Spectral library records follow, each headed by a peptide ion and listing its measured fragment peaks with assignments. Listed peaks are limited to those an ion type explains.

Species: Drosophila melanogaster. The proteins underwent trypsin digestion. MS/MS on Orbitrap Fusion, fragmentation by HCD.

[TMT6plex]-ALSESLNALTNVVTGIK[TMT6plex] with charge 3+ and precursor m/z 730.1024
186.123	10	internal NV-CO
201.123	11	internal LS
214.119	13	internal NV
216.098	22	internal TN
230.170	37	cleaved tag
315.166	15	internal SLN
376.275	95	y1
414.291	9	b2
489.359	32	y2
501.324	13	b3
546.380	83	y3
602.367	10	a4
630.366	37	b4
647.428	89	y4
699.387	41	b5-H2O
717.398	89	b5
746.496	100	y5
812.469	14	b6-H2O
830.480	60	b6
845.569	9	y6
916.533	10	a7
944.523	49	b7
959.608	10	y7
987.564	10	a8
1015.562	77	b8
1128.646	23	b9
How sure: secure

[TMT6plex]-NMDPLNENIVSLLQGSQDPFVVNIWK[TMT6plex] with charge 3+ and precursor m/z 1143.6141
217.133	12	internal PF-CO
226.082	8	internal NE-H2O
230.170	17	cleaved tag
242.149	7	internal LQ
244.092	22	internal NE
245.128	19	internal PF
325.186	7	internal PLN
344.196	13	internal PFV
344.213	6	b1
358.135	10	internal NEN
360.155	7	internal DPF
376.275	31	y1
475.253	8	b2
562.354	57	y2
590.280	100	b3
675.439	16	y3
687.332	14	b4
789.481	41	y4
800.416	51	b5
888.550	34	y5
914.460	29	b6
987.617	9	y6
1043.502	23	b7
1157.544	56	b8
1231.739	34	y8
1270.629	19	b9
1346.765	8	y9
1369.697	13	b10
1438.718	8	b11-H2O
1456.726	7	b11
How sure: secure

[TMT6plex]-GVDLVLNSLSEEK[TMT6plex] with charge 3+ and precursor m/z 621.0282
230.169	30	cleaved tag
376.276	38	y1
501.287	50	b3
586.378	17	a4
614.374	73	b4
713.436	100	b5
721.391	40	y4
826.520	37	b6
How sure: secure

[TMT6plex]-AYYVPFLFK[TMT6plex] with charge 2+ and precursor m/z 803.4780
120.081	33	imm F
136.075	34	imm Y
230.170	100	cleaved tag
245.128	15	internal PF
273.212	20	a1
301.207	39	b1
358.212	9	internal PFL
376.276	57	y1
436.274	18	a2
464.271	50	b2
506.320	11	y2-NH3
523.344	29	y2
599.337	31	a3
627.334	97	b3
636.428	19	y3
698.408	22	a4
726.402	44	b4
880.549	77	y5
979.614	8	y6
How sure: secure

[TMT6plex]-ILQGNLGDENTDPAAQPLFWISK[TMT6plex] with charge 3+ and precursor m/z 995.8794
120.081	32	imm F
141.102	25	internal PA-CO
159.092	14	imm W
169.097	49	internal PA
183.149	25	internal PL-CO
211.144	28	internal PL
230.170	100	cleaved tag
358.213	16	internal PLF
368.192	19	internal PAAQ
376.275	52	y1
463.309	48	y2
576.391	29	y3
755.464	38	b5
762.470	29	y4
868.550	17	b6
909.542	20	y5
925.569	15	b7
1040.593	29	b8
1119.675	45	y7
1169.640	18	b9
1499.761	28	b12
How sure: probable

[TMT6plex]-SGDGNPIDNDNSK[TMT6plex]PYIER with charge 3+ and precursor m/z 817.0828
175.119	62	y1
230.170	96	cleaved tag
261.122	11	internal PY
317.201	17	b1
326.170	11	internal PID
489.250	54	b3
546.272	23	b4
618.350	26	y8++
618.852	27	y8++ 13C
632.319	25	a5
660.313	100	b5
677.361	37	y5
732.885	22	y10++
733.386	28	y10++ 13C
811.413	10	precursor-NH3+++
811.741	27	precursor-NH3+++ 13C
895.464	8	y13++
895.967	18	y13++ 13C
985.474	25	b8
1214.547	14	b10
1579.780	10	y11
How sure: secure